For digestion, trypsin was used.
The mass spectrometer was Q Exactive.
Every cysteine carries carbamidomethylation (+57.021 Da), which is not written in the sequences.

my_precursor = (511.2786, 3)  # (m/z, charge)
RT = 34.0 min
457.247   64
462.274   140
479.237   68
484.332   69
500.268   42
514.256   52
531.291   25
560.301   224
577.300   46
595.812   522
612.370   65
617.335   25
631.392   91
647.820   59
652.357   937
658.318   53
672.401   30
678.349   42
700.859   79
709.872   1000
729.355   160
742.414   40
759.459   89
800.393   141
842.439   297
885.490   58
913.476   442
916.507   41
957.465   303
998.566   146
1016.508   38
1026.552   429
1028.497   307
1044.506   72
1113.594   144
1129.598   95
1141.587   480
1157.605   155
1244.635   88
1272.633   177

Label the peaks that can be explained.
709.87 = y13++, 652.36 = y12++, 595.81 = y11++, 1141.59 = b11, 560.30 = y10++, 1113.59 = a11, 462.27 = y4, 700.86 = y13-H2O++, 577.30 = y5, 678.35 = y6

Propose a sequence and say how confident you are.
LDLAGRDLTDALMK (confidence 0.99)

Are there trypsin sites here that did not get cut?
1, located after R6.